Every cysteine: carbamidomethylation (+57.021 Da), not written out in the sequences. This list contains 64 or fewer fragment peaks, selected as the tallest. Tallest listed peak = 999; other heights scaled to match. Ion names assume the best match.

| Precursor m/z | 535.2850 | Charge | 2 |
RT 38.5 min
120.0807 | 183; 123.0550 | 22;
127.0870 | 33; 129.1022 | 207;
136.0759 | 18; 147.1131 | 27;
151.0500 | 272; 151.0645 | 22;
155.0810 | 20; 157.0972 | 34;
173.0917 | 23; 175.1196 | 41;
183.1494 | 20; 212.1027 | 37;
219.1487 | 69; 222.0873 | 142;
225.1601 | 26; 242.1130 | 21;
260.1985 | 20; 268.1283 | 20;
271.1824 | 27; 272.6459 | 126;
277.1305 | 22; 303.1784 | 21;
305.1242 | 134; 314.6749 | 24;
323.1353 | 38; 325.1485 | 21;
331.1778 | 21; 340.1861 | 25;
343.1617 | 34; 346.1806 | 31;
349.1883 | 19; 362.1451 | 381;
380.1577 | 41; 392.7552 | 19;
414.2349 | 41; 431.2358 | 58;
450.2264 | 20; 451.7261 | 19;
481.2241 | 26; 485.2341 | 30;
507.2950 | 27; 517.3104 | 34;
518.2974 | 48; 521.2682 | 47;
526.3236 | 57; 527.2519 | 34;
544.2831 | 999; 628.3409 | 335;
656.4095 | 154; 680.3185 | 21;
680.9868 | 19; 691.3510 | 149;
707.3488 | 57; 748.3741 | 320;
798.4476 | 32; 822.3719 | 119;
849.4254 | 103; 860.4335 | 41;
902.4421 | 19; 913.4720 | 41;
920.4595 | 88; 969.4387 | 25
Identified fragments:
| m/z | ion |
|---|---|
| 175.1196 | y1+ |
| 628.3409 | y6+ |
| 314.6749 | y6++ |
| 798.4476 | y8+ |
| 913.4720 | y9+ |
| 157.0972 | b2+ |
| 521.2682 | b6-H2O+ |
| 129.1022 | a2+ |
Interpretation: GVDGLPGEIGR (confidence 0.40); else anything else (confidence 0.60)
Measured neutral mass: 1068.555 Da

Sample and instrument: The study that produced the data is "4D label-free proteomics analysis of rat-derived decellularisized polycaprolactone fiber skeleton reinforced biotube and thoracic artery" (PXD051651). Species: Rattus norvegicus. Recorded for this sample: material: decellularized polycaprolactone fiber reinforced biotube. Digestion protease: trypsin. Acquisition details: instrument Orbitrap Fusion, fragmentation HCD.